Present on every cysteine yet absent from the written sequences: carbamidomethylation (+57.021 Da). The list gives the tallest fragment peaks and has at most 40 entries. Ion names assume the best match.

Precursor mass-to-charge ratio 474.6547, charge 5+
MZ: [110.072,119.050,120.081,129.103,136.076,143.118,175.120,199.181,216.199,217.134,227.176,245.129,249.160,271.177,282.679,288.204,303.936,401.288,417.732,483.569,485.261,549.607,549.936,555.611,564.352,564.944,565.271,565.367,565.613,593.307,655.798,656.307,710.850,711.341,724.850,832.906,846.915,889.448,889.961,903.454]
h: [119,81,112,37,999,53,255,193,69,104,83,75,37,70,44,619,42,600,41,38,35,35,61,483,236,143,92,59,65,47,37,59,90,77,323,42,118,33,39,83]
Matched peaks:
ion	m/z
y1	175.120
y2	288.204
y3	401.288
y4	564.352
y4^2+	282.679
b2	227.176
b12^2+	724.850
b12^3+	483.569
b14^2+	846.915
b14^3+	564.944
b15^2+	903.454
y2-NH3	271.177
a2	199.181
int PF-CO	217.134
int PF	245.129
imm H	110.072
imm F	120.081
imm Y	136.076
Peptide call: ILQHKDEFNADHPFIYIIR, probability 90%
Molecular formula: C111H165N29O29 | Theoretical neutral mass: 2368.2328 Da | Error: +1.8 ppm | Share of listed intensity explained: 72% | Backbone bonds with an ion: 7 of 18 | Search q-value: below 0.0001 | From protein: Serpin B5 (Serpinb5, P70124) | Residues: 341-359

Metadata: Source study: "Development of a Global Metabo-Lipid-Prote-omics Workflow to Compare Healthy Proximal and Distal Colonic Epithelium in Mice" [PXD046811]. Taxonomy: Mus musculus. Protease for the digest: trypsin. Fragmentation was carried out by HCD, with Q Exactive HF-X as the instrument.